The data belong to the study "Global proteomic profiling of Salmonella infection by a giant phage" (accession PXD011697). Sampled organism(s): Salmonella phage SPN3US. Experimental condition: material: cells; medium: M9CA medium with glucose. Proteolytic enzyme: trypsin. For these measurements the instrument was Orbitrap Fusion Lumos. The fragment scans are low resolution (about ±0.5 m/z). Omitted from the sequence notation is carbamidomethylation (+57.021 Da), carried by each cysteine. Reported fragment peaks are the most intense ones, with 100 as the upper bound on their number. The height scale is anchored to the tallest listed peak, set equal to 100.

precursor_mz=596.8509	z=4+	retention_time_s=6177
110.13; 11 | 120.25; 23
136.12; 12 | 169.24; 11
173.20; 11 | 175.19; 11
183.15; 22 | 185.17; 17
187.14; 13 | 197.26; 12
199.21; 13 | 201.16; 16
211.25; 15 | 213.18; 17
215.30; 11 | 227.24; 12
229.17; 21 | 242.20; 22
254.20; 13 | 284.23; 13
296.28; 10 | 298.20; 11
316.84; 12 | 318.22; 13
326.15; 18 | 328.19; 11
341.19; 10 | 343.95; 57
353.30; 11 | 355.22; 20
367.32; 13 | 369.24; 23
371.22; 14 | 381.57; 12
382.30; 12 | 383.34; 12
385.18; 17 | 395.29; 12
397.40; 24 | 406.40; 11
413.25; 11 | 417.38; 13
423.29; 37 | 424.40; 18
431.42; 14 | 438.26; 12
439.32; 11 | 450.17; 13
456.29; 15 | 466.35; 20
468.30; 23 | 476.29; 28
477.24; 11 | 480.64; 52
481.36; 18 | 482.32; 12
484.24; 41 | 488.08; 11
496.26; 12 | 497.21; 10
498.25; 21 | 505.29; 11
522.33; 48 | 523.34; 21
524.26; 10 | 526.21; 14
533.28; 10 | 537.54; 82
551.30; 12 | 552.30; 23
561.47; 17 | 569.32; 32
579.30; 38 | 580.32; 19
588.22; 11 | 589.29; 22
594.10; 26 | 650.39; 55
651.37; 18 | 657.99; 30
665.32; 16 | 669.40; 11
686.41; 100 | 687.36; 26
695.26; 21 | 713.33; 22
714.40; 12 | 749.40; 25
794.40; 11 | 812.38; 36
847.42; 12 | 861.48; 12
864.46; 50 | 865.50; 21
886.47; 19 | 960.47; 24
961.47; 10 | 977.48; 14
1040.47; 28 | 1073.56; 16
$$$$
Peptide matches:
* LPAHM(ox)VPVVLLQLASLPLSANGK 99%
Molecular formula: C109H186N28O29S
Monoisotopic mass: 2383.3661 Da
Share of listed intensity explained: 33%
Backbone bonds with an ion: 13 of 22
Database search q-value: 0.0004
Residues whose order the peaks leave open: L1-P2, A3-V6, L13-A14, S15-L16, S19-A20, N21-K23
Fragment matches:
686.41  y7
537.54  b10++
343.95  y7++
480.64  b9++
812.38  y16++
657.99  b12++
476.29  y5
594.10  b11++
687.36  y7 13C
960.47  b9
589.29  y6
183.15  a2
886.47  y9
665.32  b6
1073.56  b10
211.25  b2
431.42  b8++
254.20  a3
318.22  y3
861.48  b8
477.24  y5 13C
110.13  H immonium
961.47  b9 13C